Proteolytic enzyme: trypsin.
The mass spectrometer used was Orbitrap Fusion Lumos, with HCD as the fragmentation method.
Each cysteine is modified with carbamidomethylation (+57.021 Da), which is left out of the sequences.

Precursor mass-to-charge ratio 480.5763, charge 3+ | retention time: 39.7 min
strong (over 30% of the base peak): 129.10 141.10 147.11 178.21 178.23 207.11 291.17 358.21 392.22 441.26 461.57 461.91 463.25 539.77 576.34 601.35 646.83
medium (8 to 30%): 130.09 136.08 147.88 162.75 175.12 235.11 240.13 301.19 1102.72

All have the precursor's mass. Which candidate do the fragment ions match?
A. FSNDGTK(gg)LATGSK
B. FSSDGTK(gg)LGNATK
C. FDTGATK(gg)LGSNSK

FSNDGTK(gg)LATGSK (A).

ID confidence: 99%
Peak identities: 129.10 = y1-18, 130.09 = y1-17, 147.11 = y1, 207.11 = a2, 235.11 = b2, 291.17 = y3, 392.22 = y4, 463.25 = y5, 576.34 = y6, 646.83 = y12^2